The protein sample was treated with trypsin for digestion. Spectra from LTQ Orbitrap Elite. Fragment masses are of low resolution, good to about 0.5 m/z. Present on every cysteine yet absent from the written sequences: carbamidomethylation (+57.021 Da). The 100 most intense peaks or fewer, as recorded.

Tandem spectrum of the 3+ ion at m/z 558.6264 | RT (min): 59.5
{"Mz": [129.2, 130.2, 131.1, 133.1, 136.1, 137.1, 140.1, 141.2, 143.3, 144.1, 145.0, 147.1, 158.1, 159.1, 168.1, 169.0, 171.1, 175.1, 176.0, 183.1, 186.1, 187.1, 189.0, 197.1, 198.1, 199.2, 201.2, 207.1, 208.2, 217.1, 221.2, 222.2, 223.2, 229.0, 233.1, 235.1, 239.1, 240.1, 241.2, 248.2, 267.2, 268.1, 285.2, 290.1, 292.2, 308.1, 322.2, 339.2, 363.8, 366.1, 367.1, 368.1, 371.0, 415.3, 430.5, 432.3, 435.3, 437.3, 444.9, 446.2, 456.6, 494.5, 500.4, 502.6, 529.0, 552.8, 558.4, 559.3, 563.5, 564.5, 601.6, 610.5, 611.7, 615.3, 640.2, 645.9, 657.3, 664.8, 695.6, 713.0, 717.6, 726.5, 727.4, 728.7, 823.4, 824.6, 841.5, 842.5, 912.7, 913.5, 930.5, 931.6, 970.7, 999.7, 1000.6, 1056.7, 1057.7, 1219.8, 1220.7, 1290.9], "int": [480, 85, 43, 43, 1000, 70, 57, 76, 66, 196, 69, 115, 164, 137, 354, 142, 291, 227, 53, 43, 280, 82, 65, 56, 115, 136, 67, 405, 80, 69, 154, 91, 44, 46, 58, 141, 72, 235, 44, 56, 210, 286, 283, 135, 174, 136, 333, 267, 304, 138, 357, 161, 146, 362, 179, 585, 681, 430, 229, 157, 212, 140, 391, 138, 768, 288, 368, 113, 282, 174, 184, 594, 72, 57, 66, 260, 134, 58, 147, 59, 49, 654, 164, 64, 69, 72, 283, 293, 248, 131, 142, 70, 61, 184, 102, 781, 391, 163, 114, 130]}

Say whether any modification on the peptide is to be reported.
Negative.

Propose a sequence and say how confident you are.
QGVVAYGSADYKIFR - 99%

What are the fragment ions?
- immonium Y, 136.1
- a2 or y1-NH3, 158.1
- y1, 175.1
- b2, 186.1
- b3-H2O, 267.2
- b3, 285.2
- y2, 322.2
- y5²⁺, 363.8
- y3, 435.3
- y8²⁺, 500.4
- y9²⁺, 529.0
- precursor-H2O³⁺, 552.8
- y4, 563.5
- y10²⁺, 610.5
- y11²⁺, 645.9
- y12²⁺, 695.6
- y5, 726.5
- y5 13C, 727.4
- y6-H2O, 823.4
- y6-NH3, 824.6
- y6, 841.5
- y7, 912.7
- y7 13C, 913.5
- b10-H2O, 930.5
- b10-H2O 13C, 931.6
- y8, 999.7
- y8 13C, 1000.6
- y9, 1056.7
- y9 13C, 1057.7
- y10, 1219.8
- y10 13C, 1220.7

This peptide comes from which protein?
Rhodanese domain-containing protein (FOXG_17741, A0A0J9UG34), residues 146 to 160.

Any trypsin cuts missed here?
Missed cleavages: 1; C-terminal to K12.